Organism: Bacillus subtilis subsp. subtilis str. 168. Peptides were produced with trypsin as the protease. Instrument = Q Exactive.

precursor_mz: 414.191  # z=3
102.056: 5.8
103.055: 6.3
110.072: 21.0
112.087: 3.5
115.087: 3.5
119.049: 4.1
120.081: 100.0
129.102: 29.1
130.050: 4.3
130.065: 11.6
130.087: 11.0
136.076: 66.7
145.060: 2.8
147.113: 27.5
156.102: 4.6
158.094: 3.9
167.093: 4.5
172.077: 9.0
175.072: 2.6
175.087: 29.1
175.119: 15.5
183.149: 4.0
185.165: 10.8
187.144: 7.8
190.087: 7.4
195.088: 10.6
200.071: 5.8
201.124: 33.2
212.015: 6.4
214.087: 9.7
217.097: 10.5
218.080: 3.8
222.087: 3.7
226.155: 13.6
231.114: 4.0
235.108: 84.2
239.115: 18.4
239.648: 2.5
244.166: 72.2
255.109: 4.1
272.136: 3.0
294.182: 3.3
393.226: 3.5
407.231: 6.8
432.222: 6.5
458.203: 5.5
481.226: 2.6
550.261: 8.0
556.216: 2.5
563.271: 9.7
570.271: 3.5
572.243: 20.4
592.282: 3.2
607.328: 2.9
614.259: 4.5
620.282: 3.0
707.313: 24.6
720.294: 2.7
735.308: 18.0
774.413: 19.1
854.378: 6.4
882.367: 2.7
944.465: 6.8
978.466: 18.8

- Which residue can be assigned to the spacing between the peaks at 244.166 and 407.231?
  The spacing of 163.065 matches tyrosine (Y), whose residue mass is 163.063.

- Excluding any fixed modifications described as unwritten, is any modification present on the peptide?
  None to report.

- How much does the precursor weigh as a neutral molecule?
  1239.551 Da, which is the difference m/z − 1.00728 multiplied by 3.

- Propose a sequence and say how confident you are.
  #1 DFDRGENYPK (very high)

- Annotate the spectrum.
  147.113 y1+ | 244.166 y2+ | 407.231 y3+ | 432.222 y7++ | 978.466 y8+ | 563.271 y9++ | 720.294 b6+ | 129.102 y1-H2O+ | 130.087 y1-NH3+ | 226.155 y2-H2O+ | 481.226 y8-NH3++ | 235.108 a2+ | 272.136 internal-DR | 458.203 internal-DRGE | 102.056 imm. E | 112.087 imm. R-NH3 | 120.081 imm. F | 136.076 imm. Y

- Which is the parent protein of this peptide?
  2,3-bisphosphoglycerate-independent phosphoglycerate mutase (gpmI, P39773), residues 279 to 288.

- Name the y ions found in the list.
  y1, y2, y3, y7, y8 and y9.

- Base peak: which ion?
  m/z 120.081 is labelled imm. F, which refers to the immonium ion of phenylalanine.